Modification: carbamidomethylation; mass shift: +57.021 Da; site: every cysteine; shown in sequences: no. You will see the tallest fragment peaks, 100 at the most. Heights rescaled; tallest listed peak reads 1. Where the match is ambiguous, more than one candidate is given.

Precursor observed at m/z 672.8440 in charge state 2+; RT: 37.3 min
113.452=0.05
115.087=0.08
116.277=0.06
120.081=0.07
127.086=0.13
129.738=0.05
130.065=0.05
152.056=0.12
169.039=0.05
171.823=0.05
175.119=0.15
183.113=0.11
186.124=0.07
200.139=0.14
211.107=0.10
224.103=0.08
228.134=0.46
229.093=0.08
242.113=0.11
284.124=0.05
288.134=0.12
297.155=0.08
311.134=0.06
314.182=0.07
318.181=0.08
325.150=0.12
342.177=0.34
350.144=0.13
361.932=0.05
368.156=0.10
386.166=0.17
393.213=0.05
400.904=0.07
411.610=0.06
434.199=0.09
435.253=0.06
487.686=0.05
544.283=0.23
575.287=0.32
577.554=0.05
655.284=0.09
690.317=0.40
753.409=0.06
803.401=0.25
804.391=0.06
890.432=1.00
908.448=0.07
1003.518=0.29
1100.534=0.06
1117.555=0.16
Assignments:
- y1, 175.119
- y5, 575.287
- y6, 690.317
- y7, 803.401
- y8, 890.432
- y9, 1003.518
- y10, 1117.555
- b2, 228.134
- b3, 342.177
- y10-NH3, 1100.534
- b2-NH3, 211.107
- b3-NH3, 325.150
- a2, 200.139
- a3, 314.182
- int(NN), 229.093
First choice: LNNLSIDSQNAR (prob. 0.99)
Chemical formula: C54H93N19O21 | Calculated mass: 1343.6793 Da | Bonds covered: 7 of 11 | Measured neutral mass: 1343.673 Da | Residues whose order the peaks leave open: L1-N2, S8-A11

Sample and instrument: Proteins were digested with trypsin. The mass spectrometer used was Q Exactive HF, with HCD as the fragmentation method.